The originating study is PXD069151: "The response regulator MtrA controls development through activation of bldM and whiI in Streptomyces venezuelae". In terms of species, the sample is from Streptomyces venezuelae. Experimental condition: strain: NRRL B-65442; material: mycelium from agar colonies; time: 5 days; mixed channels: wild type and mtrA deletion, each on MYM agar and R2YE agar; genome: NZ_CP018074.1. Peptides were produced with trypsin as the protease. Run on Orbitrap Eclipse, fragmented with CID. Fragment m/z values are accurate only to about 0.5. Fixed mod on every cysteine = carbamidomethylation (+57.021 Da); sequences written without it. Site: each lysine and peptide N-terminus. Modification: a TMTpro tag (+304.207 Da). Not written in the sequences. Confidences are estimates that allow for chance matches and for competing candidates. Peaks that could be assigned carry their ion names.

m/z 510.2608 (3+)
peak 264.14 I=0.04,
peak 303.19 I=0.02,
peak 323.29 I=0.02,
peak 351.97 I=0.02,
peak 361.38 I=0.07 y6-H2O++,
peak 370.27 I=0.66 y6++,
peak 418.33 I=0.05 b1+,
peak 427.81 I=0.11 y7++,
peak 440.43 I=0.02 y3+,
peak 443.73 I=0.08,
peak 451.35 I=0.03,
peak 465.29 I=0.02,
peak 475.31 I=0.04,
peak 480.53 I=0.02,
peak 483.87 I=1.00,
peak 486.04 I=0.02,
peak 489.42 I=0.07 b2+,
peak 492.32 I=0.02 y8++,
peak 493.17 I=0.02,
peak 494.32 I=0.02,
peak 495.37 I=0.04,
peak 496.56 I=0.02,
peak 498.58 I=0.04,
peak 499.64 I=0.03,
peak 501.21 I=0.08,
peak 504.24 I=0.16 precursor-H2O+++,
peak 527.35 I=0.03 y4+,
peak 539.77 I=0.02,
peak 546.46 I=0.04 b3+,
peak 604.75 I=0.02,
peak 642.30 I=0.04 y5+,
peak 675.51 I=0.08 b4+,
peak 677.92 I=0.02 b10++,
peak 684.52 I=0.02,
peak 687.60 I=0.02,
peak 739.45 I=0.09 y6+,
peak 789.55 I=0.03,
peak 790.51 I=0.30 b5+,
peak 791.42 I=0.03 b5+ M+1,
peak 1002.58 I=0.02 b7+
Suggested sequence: LAGEDPDSHQR
Match probability: 99%
Modifications: only the fixed ones
Formula: C57[13C]7H102N18[15N]2O23
Calculated monoisotopic mass: 1527.7602 Da
Backbone bonds with an ion: 9 of 10
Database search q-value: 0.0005
Order not fixed by the main ion series: H9-Q10